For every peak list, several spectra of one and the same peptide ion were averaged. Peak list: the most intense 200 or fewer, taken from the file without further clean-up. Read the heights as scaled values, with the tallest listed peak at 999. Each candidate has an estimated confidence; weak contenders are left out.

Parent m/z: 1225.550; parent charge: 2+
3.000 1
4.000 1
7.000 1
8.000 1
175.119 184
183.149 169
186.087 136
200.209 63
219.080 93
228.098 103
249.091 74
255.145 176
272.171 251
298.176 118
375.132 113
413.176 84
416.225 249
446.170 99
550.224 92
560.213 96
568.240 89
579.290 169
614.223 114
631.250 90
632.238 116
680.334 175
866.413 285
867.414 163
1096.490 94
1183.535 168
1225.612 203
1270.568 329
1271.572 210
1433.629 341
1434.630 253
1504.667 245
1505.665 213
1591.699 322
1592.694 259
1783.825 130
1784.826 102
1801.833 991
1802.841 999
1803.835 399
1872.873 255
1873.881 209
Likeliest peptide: NASGTM(ox)APLSAYSSTEWTYGSPR
Estimated confidence: 99%
Modified residues: oxidation on M6 | Formula: C105H156N28O38S | Share of listed intensity explained: 87% | Cleavages seen: 14 of 22
Identified fragments: [(175.119, "y1"), (186.087, "b2"), (219.080, "int. M(ox)A"), (249.091, "int. TM(ox)"), (255.145, "y2-NH3"), (272.171, "y2"), (298.176, "int. PLS"), (413.176, "b5-H2O"), (416.225, "y4"), (560.213, "b6-H2O"), (579.290, "y5"), (631.250, "b7-H2O"), (632.238, "b7-NH3"), (680.334, "y6"), (866.413, "y7"), (867.414, "y7 M+1"), (1183.535, "y10"), (1270.568, "y11"), (1271.572, "y11 M+1"), (1433.629, "y12"), (1434.630, "y12 M+1"), (1504.667, "y13"), (1505.665, "y13 M+1"), (1591.699, "y14"), (1592.694, "y14 M+1"), (1783.825, "y16-H2O"), (1784.826, "y16-H2O M+1"), (1801.833, "y16"), (1802.841, "y16 M+1"), (1803.835, "y16 M+2"), (1872.873, "y17"), (1873.881, "y17 M+1")]

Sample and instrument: The sample originates from Escherichia coli. Note that fragmentation was by HCD.